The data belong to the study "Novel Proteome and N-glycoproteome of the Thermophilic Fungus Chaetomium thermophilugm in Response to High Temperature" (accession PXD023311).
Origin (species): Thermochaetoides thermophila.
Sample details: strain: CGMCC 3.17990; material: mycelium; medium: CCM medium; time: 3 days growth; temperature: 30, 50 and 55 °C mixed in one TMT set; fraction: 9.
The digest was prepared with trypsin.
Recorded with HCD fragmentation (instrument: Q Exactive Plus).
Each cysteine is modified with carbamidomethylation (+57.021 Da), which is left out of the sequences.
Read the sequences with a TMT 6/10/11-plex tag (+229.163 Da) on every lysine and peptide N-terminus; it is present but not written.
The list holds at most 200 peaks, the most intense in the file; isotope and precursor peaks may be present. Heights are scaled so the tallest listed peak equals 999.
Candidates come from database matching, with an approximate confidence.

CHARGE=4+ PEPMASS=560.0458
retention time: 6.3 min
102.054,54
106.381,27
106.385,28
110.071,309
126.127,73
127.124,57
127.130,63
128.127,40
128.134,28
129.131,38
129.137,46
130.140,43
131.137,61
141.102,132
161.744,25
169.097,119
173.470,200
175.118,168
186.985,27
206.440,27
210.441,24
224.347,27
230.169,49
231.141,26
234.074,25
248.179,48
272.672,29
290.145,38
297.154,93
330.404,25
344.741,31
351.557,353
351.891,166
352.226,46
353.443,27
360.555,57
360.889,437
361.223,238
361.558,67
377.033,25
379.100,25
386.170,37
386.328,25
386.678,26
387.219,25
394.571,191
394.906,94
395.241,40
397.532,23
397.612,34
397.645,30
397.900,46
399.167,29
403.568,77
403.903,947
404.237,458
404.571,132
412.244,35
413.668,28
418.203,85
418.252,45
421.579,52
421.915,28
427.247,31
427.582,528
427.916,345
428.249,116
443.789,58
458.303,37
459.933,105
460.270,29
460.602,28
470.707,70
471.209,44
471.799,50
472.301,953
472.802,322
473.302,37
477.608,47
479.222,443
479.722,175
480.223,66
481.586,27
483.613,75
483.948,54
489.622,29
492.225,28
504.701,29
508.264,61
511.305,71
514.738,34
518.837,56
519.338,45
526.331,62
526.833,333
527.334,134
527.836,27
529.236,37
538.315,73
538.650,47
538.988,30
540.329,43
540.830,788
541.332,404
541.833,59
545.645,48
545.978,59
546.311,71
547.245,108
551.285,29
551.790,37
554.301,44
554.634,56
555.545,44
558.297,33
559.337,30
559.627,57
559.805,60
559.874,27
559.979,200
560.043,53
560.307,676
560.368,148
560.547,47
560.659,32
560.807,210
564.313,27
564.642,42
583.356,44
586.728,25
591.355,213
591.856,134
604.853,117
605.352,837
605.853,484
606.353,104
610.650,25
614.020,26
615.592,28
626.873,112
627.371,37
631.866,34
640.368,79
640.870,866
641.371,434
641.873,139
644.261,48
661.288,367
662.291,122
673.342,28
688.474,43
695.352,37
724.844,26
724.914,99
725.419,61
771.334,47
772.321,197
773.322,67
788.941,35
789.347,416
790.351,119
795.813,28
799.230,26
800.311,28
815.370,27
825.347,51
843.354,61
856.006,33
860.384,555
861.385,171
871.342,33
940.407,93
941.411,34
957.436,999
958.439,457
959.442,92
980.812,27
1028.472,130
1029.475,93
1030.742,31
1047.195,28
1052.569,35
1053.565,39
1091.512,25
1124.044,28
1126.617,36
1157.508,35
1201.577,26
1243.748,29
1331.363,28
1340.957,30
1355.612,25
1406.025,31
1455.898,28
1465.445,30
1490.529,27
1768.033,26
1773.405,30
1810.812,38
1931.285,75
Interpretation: TKPTGHEAPAQNEQDR
Probability correct: 99%
Precursor error: -2.7 ppm
Explained intensity: 70%
Bonds covered: 13 of 15
Precursor neutral mass: 2236.154 Da
Order taken from the database: T1-K2, P3-T4
Peaks accounted for: 957.436 = y8, 472.301 = b5++, 403.903 = b7+++, 640.870 = b8++, 605.352 = b7++, 540.830 = b6++, 860.384 = y7, 427.582 = b8+++, 605.853 = b7++ M+1, 404.237 = b7+++ M+1, 958.439 = y8 M+1, 479.222 = y8++, 360.889 = b6+++, 641.371 = b8++ M+1, 789.347 = y6, 541.332 = b6++ M+1, 661.288 = y5, 427.916 = b8+++ M+1, 472.802 = b5++ M+1, 110.071 = immonium H, 361.223 = b6+++ M+1, 772.321 = y6-NH3, 479.722 = y8++ M+1, 861.385 = y7 M+1, 175.118 = y1, 641.873 = b8++ M+2, 404.571 = b7+++ M+2, 141.102 = int AP-CO, 1028.472 = y9, 662.291 = y5 M+1, 169.097 = int AP, 790.351 = y6 M+1, 428.249 = b8+++ M+2, 547.245 = y4, 459.933 = b9+++, 606.353 = b7++ M+2, 724.914 = b10++, 1029.475 = y9 M+1, 297.154 = int PAQ, 940.407 = y8-NH3, 959.442 = y8 M+2, 418.203 = y3, 483.613 = b10+++, 126.127 = tag reporter, 470.707 = y8-NH3++, 773.322 = y6-NH3 M+1, 361.558 = b6+++ M+2, 480.223 = y8++ M+2, 127.130 = tag reporter, 131.137 = tag reporter, 725.419 = b10++ M+1, 843.354 = y7-NH3, 541.833 = b6++ M+2, 443.789 = b4++, 127.124 = tag reporter, 102.054 = immonium E, 483.948 = b10+++ M+1, 560.043 = precursor++++, 230.169 = cleaved tag, 644.261 = y5-NH3, 771.334 = y6-H2O, 129.137 = tag reporter, 555.545 = precursor-H2O++++, 471.209 = y8-NH3++ M+1, 130.140 = tag reporter, 688.474 = b2, 564.642 = b12+++ M+1, 128.127 = tag reporter, 290.145 = y2, 129.131 = tag reporter, 386.170 = y6-H2O++, 529.236 = y4-H2O, 473.302 = b5++ M+2, 788.941 = b11++, 1157.508 = y10, 941.411 = y8-NH3 M+1, 631.866 = b8-H2O++, 514.738 = y9++, 344.741 = b2++, 460.270 = b9+++ M+1, 460.602 = b9+++ M+2, 128.134 = tag reporter, 564.313 = b12+++